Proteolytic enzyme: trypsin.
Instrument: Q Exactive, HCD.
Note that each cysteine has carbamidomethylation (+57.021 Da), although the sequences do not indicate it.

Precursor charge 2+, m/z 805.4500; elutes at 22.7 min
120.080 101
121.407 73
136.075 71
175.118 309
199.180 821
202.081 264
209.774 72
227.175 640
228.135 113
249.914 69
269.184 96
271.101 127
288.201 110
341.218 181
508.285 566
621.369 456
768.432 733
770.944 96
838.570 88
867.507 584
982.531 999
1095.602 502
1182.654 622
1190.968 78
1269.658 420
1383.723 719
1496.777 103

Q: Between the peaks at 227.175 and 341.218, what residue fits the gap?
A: Difference 114.043, in line with asparagine (N) (residue mass 114.043).

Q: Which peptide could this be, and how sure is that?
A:
1. ILNSSLDVFIGYLR	0.99

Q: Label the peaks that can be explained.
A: 120.08 = Imm-F, 136.08 = Imm-Y, 175.12 = y1, 199.18 = a2, 202.08 = internal NS, 227.18 = b2, 228.14 = internal LN, 288.20 = y2, 341.22 = b3, 508.29 = y4, 621.37 = y5, 768.43 = y6, 867.51 = y7, 982.53 = y8, 1095.60 = y9, 1182.65 = y10, 1383.72 = y12